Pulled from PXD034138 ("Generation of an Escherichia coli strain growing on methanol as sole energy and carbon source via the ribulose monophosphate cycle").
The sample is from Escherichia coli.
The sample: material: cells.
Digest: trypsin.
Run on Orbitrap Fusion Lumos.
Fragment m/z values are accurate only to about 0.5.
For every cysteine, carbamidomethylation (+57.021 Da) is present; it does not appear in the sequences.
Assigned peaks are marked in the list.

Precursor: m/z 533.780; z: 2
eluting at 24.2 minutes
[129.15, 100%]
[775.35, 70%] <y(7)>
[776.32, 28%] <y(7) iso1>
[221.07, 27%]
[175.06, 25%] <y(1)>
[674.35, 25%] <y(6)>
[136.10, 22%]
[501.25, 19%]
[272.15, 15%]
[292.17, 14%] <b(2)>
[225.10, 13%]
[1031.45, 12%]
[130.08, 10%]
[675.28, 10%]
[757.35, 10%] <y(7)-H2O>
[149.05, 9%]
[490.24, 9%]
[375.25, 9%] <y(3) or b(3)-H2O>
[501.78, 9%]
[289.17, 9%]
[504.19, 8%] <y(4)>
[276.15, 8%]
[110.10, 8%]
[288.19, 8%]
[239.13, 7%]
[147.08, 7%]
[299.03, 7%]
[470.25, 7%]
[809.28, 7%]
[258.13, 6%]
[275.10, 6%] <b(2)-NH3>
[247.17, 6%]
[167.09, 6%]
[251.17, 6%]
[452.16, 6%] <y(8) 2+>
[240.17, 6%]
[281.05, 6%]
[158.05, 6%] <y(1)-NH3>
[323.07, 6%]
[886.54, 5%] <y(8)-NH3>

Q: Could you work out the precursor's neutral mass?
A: 1065.545 Da; that is (m/z − 1.00728) times 2.

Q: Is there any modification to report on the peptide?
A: Nope.

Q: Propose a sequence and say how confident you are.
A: YKTGLEAER (99%)

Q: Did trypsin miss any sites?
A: The count is 1, after K2.

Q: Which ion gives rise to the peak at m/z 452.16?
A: m/z 452.16 represents y(8) 2+, namely the last 8 residues (KTGLEAER), charge 2+.